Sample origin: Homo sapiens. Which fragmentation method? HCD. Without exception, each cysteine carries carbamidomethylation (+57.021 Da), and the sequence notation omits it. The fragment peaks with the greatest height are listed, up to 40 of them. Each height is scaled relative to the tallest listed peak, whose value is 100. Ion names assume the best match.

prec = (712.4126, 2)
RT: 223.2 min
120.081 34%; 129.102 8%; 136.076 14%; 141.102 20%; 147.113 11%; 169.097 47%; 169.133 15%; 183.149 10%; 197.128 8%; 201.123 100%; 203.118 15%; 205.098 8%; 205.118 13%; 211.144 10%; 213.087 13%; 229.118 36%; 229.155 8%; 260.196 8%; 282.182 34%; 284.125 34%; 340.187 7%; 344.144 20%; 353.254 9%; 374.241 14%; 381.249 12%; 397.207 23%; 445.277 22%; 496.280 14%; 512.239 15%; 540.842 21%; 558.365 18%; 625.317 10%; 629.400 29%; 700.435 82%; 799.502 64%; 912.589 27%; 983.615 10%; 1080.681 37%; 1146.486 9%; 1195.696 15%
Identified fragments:
129.102	y1-18
141.102	int(PA-28)
147.113	y1
169.097	int(PA)
201.123	a2
213.087	int(DP)
229.118	b2
260.196	y2
282.182	int(PAL)
284.125	int(DPA)
344.144	b3
374.241	y3
381.249	int(PALV)
397.207	int(IDPA)
445.277	y4
512.239	b5
540.842	y11^2
558.365	y5
625.317	b6
629.400	y6
700.435	y7
799.502	y8
912.589	y9
983.615	y10
1080.681	y11
1195.696	y12
Putative peptide: DIDPALVAAIANLK
Reliability: 99%
Chemical formula: C64H110N16O20
Precursor mass error: +1.7 ppm
Share of listed intensity explained: 81%
Bond coverage: 12 of 13
Source protein: Nck-associated protein 1-like (NCKAP1L, P55160)
Taxon: Homo sapiens
Residues whose order the peaks leave open: D1-I2